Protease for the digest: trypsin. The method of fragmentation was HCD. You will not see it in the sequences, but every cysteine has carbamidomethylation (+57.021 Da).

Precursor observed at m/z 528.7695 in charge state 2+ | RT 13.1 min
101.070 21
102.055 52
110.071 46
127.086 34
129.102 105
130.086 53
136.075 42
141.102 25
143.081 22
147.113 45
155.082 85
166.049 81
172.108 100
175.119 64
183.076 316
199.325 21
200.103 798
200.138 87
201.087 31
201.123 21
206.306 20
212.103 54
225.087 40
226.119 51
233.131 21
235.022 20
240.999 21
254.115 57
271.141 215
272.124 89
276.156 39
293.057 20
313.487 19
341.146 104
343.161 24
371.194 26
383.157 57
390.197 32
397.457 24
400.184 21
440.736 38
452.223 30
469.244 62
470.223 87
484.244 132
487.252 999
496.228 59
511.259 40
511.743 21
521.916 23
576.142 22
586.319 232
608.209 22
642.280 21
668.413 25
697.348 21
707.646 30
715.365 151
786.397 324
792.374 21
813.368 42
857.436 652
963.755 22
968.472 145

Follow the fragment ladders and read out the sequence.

The precursor ion at m/z 528.7695 carries charge 2+, so its neutral mass is 1055.524 Da.

The y series goes from the C-terminus, and its starting value is water plus a proton (19.018):
y1 147.113: +128.095 = K
y2 276.156: +129.043 = E
y3 390.197: +114.041 = N
y4 487.252: +97.055 = P
y5 586.319: +99.067 = V
y6 715.365: +129.046 = E
y7 786.397: +71.032 = A
y8 857.436: +71.039 = A
From: last y ion; to: whole peptide (MH+); difference: 199.10 = a gap, perhaps A + Q

Stepping through the b ions from the N-terminus, beginning from a proton (1.007):
b2 200.103: +199.096 = a gap, perhaps A + Q
b3 271.141: +71.038 = A

So far the sequence reads <gap 199.096>AAEVPNEK, with masses in place of the unread parts.

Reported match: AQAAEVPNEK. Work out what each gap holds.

AQ accounts for the 199.096 gap (calc. 199.096).
Whole peptide: calculated 1055.525 Da, measured 1055.524.

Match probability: 0.99
Matched peaks:
- 101.070: Imm-Q
- 102.055: Imm-E
- 129.102: y1-H2O
- 130.086: y1-NH3
- 143.081: int AA
- 147.113: y1
- 172.108: a2
- 183.076: b2-NH3
- 200.103: b2
- 201.087: int AE
- 212.103: int PN
- 254.115: b3-NH3
- 271.141: b3
- 272.124: int AAE
- 276.156: y2
- 341.146: int PNE
- 371.194: int AAEV
- 390.197: y3
- 400.184: int QAAE
- 469.244: y4-H2O
- 470.223: y4-NH3
- 484.244: y9-H2O(2+)
- 487.252: y4
- 586.319: y5
- 697.348: y6-H2O
- 715.365: y6
- 786.397: y7
- 857.436: y8
- 968.472: y9-NH3